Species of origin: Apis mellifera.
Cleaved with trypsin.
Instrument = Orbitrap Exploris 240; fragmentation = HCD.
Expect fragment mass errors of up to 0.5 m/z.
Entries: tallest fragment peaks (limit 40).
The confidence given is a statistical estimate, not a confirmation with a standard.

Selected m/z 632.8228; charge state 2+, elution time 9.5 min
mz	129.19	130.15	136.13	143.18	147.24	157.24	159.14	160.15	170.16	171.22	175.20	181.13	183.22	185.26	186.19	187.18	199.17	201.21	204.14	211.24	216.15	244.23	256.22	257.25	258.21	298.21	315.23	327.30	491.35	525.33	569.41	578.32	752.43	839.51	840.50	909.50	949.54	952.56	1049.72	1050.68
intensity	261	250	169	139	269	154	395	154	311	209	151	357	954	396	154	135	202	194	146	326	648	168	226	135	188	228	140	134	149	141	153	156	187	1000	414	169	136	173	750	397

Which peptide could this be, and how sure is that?
SQPISSSSGSLSK
Chance of being right: 99%
Could also be: none

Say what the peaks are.
839.51 (y9), 1049.72 (y11), 216.15 (b2), 840.50 (y9 isotope), 1050.68 (y11 isotope), 147.24 (y1), 129.19 (y1-H2O), 199.17 (b2-NH3), 752.43 (y8), 952.56 (y10), 578.32 (y6), 491.35 (y5), 525.33 (y11²⁺)

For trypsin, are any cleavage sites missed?
None present.

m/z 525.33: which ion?
m/z 525.33 is labelled y11²⁺, which refers to the last 11 residues (PISSSSGSLSK), charge 2+.